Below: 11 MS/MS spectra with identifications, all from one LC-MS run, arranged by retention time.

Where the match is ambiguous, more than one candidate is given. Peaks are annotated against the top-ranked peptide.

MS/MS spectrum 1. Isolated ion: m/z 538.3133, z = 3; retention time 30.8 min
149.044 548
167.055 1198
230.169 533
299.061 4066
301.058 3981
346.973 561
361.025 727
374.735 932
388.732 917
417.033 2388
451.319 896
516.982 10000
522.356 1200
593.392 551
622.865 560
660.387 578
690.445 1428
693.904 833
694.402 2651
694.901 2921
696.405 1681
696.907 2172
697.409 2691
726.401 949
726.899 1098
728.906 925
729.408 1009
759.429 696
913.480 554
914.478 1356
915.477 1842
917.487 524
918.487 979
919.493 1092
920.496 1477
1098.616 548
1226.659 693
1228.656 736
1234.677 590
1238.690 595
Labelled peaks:
451.319 y1
522.356 y2
593.392 y3
690.445 y4
388.732 b4(2+)
759.429 b4-NH3
1098.616 b8-CH4SO
516.982 parent-CH4SO(3+)
Top candidate: [TMTpro]-RVSEM[Oxidation]PAAK[TMTpro], probability 90%
Elemental formula: C57[13C]14H123N15[15N]4O20S
Intensity explained: 27%

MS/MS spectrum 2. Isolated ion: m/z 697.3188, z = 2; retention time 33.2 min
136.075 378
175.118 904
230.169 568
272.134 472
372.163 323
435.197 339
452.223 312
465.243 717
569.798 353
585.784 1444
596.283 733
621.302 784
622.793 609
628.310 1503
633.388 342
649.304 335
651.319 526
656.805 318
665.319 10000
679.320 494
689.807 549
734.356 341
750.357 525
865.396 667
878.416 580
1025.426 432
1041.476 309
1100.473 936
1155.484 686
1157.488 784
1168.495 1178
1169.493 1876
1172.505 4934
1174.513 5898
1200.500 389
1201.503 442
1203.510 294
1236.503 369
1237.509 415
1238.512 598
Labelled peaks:
175.118 y1
452.223 y3
651.319 y5
465.243 b1
596.283 b2
272.134 y2-NH3
435.197 y3-NH3
734.356 y6-CH4SO
865.396 y7-CH4SO
679.320 b3-CH4SO
750.357 b4-CH4SO
878.416 b5-CH4SO
1041.476 b6-CH4SO
1201.503 b7-H2O
665.319 parent-CH4SO(2+)
136.075 imm Y
Top candidate: [TMTpro]-C[Carbamidomethyl]MM[Oxidation]AQYNR, probability 90%
Elemental formula: C50[13C]7H93N15[15N]2O17S3
Intensity explained: 41%

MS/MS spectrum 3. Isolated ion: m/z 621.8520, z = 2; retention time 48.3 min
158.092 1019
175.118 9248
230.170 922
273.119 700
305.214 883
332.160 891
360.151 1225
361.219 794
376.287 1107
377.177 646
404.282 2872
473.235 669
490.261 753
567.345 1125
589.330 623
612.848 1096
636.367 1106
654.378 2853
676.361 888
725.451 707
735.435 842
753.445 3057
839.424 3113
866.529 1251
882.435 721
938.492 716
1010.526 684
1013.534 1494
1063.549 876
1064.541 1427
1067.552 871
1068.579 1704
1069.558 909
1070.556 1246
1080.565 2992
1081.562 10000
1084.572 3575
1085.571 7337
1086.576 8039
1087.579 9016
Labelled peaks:
175.118 y1
377.177 y3
490.261 y4
589.330 y5
676.361 y6
839.424 y7
404.282 b1
567.345 b2
654.378 b3
753.445 b4
866.529 b5
1068.579 b7
158.092 y1-NH3
273.119 y2-NH3
360.151 y3-NH3
473.235 y4-NH3
636.367 b3-H2O
735.435 b4-H2O
376.287 a1
725.451 a4
612.848 parent-H2O(2+)
305.214 whole tag
Top candidate: [TMTpro]-VYSVLSDR, probability 99%
Elemental formula: C49[13C]7H92N12[15N]2O17
Intensity explained: 42%

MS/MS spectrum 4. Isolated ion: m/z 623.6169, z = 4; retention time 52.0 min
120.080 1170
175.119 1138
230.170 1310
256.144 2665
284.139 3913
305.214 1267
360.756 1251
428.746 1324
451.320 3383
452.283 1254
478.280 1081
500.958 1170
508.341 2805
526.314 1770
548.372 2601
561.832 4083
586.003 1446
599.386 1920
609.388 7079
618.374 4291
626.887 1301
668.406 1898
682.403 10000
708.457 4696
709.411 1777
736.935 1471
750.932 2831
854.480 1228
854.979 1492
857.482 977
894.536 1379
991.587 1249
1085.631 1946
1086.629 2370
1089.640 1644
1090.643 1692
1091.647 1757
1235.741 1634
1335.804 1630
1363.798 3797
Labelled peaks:
451.320 y1
508.341 y2
609.388 y3
708.457 y4
894.536 y5
991.587 y6
526.314 b6(2+)
561.832 b7(2+)
1235.741 b8
618.374 b8(2+)
1363.798 b9
682.403 b9(2+)
750.932 b10(2+)
500.958 b10(3+)
1335.804 a9
256.144 int PW-CO
284.139 int PW
120.080 imm F
305.214 whole tag
Top candidate: [TMTpro]-RLTTFQALQHPWVTGK[TMTpro], probability 99%
Elemental formula: C103[13C]14H185N27[15N]4O28
Intensity explained: 65%

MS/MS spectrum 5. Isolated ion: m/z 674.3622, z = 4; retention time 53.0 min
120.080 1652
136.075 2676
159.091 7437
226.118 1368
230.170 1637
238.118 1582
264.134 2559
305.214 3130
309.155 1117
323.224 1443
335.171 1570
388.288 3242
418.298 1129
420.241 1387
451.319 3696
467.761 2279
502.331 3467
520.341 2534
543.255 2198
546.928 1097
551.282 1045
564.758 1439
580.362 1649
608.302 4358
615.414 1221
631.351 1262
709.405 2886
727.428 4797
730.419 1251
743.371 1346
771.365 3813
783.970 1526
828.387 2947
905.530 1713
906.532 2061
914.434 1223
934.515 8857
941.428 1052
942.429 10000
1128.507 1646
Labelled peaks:
451.319 y1
580.362 y2
709.405 y3
934.515 y5
467.761 y5(2+)
727.428 y7(2+)
783.970 y8(2+)
420.241 b1
551.282 b2
608.302 b3
771.365 b4
828.387 b5
942.429 b6
1128.507 b7
743.371 a4
914.434 a6
226.118 int PQ
502.331 int SK[TMTpro]-H2O
520.341 int SK[TMTpro]
136.075 imm Y
159.091 imm W
305.214 whole tag
Top candidate: [TMTpro]-DMGYGNWISK[TMTpro]PQEEK[TMTpro], probability 99%
Elemental formula: C102[13C]21H191N23[15N]6O35S
Intensity explained: 72%

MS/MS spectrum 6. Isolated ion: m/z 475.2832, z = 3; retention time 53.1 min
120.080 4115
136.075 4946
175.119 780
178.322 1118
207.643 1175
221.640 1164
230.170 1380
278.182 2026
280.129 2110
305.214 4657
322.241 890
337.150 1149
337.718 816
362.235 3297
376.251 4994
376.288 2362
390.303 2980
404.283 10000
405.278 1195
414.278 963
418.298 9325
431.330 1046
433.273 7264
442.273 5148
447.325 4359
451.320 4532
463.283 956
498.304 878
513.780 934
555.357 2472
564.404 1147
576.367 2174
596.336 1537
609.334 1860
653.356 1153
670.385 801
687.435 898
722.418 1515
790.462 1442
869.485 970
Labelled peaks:
175.119 y1
609.334 y5
722.418 y6
869.485 y7
442.273 b1
221.640 b1(2+)
555.357 b2
278.182 b2(2+)
414.278 a1
120.080 imm F
136.075 imm Y
305.214 whole tag
Top candidate: [TMTpro]-HLFLTYLGR, probability 99%
Elemental formula: C62[13C]7H107N15[15N]2O15
Intensity explained: 30%

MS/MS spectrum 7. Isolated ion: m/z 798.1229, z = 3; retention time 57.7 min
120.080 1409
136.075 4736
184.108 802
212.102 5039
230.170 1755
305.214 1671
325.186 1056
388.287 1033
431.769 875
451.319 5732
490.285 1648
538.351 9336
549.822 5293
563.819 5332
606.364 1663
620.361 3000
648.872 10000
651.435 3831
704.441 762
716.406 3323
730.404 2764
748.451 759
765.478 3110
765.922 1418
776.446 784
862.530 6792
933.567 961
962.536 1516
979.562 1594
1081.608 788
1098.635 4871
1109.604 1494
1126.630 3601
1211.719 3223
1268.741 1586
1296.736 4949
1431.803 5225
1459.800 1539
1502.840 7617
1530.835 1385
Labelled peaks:
451.319 y1
538.351 y2
651.435 y3
765.478 y4
862.530 y5
431.769 y5(2+)
933.567 y6
979.562 b7
490.285 b7(2+)
1126.630 b8
563.819 b8(2+)
620.361 b9(2+)
1296.736 b10
648.872 b10(2+)
1459.800 b11
730.404 b11(2+)
1530.835 b12
765.922 b12(2+)
748.451 y4-NH3
704.441 b3-NH3
962.536 b7-NH3
1109.604 b8-NH3
1098.635 a8
1268.741 a10
1431.803 a11
1502.840 a12
184.108 int PN-CO
212.102 int PN
325.186 int PNL
120.080 imm F
136.075 imm Y
305.214 whole tag
Top candidate: [TMTpro]-RFLGSGGFIGYAPNLSK[TMTpro], probability 99%
Elemental formula: C99[13C]14H176N24[15N]4O28
Intensity explained: 86%

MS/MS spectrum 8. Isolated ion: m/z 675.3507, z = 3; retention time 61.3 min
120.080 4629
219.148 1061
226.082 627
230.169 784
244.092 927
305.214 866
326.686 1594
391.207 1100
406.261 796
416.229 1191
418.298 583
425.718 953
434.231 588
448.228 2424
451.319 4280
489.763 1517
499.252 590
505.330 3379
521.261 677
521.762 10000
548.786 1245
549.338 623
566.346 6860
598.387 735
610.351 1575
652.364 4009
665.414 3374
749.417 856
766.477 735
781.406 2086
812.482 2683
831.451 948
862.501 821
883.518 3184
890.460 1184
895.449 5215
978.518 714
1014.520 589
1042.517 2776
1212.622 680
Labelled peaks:
451.319 y1
598.387 y2
766.477 y4
521.261 y10(3+)
610.351 b3
120.080 imm F
305.214 whole tag
Top candidate: [TMTpro]-SAFPC[Carbamidomethyl]FDEPAFK[TMTpro], probability 90%
Elemental formula: C82[13C]14H140N16[15N]4O25S
Intensity explained: 17%
Likely co-fragmented peptide: [TMTpro]-TVM[Oxidation]ENFVAFVDK[TMTpro]/3 at m/z 675.37, with b2 505.330, y2 566.346, b3 652.364, y3 665.414, b4 781.406, y4 812.482, y5 883.518, b5 895.449, b6 1042.517, b8 1212.622

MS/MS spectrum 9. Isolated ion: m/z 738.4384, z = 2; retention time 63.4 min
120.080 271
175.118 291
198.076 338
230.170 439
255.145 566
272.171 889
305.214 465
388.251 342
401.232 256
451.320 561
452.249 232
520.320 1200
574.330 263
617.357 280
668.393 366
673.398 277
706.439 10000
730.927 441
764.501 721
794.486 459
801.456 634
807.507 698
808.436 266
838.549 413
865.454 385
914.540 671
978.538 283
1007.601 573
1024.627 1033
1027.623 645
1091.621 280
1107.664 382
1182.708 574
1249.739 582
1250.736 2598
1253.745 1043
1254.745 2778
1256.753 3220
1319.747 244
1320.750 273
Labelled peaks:
175.118 y1
272.171 y2
838.549 y7
1024.627 y8
452.249 b1
865.454 b4
978.538 b5
1091.621 b6
255.145 y2-NH3
1007.601 y8-NH3
574.330 b2-CH4SO
673.398 b3-CH4SO
801.456 b4-CH4SO
914.540 b5-CH4SO
1027.623 b6-CH4SO
706.439 parent-CH4SO(2+)
305.214 whole tag
Top candidate: [TMTpro]-M[Oxidation]WVQLLIPR, probability 90%
Elemental formula: C63[13C]7H115N15[15N]2O15S
Intensity explained: 49%

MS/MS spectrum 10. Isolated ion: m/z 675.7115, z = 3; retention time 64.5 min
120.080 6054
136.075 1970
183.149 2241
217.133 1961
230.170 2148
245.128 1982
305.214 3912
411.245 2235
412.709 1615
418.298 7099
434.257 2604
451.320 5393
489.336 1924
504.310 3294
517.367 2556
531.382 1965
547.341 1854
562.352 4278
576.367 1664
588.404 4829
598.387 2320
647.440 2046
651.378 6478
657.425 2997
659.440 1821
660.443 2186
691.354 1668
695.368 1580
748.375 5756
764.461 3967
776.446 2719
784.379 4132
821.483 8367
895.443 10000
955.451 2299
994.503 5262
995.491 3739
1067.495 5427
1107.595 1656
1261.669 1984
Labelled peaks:
691.354 y6
748.375 y7
895.443 y8
994.503 y9
1107.595 y10
1261.669 y12
504.310 b2
651.378 b3
764.461 b4
821.483 b5
120.080 imm F
305.214 whole tag
Top candidate: [TMTpro]-AQFIGPLVFGGMNLTR, probability 99%
Elemental formula: C87[13C]7H150N22[15N]2O23S
Intensity explained: 42%

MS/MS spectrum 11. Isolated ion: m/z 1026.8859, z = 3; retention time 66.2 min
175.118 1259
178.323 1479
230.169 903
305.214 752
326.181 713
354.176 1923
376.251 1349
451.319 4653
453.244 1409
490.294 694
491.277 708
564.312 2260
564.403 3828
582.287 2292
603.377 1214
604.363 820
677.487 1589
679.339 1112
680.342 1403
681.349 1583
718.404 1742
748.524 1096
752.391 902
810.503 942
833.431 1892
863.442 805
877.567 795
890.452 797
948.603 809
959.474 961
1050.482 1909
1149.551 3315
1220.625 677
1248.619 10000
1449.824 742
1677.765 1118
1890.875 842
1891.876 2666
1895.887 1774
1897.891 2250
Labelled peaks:
451.319 y1
564.403 y2
677.487 y3
748.524 y4
877.567 y5
948.603 y6
490.294 b2
603.377 b3
718.404 b4
833.431 b5
890.452 b6
1050.482 b7
1149.551 b8
1248.619 b9
1220.625 a9
354.176 int PGAGA
453.244 int PGAGAV
305.214 whole tag
Top candidate: [TMTpro]-NAIDDGC[Carbamidomethyl]VVPGAGAVEVAMAEALIK[TMTpro], probability 98%
Elemental formula: C121[13C]14H226N30[15N]4O42S2
Intensity explained: 58%

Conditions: Sample from Homo sapiens. Digestion: trypsin. Instrument: Orbitrap Fusion Lumos; fragmentation: HCD.